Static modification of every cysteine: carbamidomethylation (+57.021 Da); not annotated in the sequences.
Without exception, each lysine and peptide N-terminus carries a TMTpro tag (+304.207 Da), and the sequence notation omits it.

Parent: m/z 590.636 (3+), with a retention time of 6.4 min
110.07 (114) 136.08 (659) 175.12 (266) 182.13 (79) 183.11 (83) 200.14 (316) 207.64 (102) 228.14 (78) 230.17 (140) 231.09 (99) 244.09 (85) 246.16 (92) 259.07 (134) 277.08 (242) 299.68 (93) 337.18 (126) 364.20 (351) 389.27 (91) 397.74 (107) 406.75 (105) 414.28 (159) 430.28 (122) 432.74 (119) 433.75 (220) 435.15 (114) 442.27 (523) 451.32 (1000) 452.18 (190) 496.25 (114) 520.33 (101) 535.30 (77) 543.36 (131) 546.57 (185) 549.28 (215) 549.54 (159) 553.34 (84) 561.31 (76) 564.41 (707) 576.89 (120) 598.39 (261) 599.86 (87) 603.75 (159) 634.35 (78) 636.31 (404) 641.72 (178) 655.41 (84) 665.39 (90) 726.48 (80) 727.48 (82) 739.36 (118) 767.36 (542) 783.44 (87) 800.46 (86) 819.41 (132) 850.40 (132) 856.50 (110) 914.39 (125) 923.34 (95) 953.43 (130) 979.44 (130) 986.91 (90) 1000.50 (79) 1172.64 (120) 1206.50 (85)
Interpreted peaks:
451.32: y(1)
564.41: y(2)
856.50: y(4)
549.28: b(2)
636.31: b(3)
767.36: b(4)
914.39: b(5)
1206.50: b(7)
850.40: b(5)-CH4SO
979.44: b(6)-CH4SO
739.36: a(4)
136.08: imm Y
Shortlist:
  EDSMM[Oxidation]EYLK (98%)
Modified residues: oxidation on M5 | Elemental formula: C64[13C]14H126N12[15N]4O25S2 | Bond coverage: 6 of 8 | From protein: Radixin (RDX, P35241) | Organism: Homo sapiens | Stretches of unproven order: E1-D2, E6-Y7

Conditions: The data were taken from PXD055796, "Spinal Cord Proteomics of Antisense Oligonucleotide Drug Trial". Species: Homo sapiens. Sample details: run type: fraction series; material: spinal cord tissue; extract: high-pH reversed-phase peptide fraction; fraction: 55. Protease: trypsin. Instrument used: Orbitrap Astral. Fragmentation used: HCD.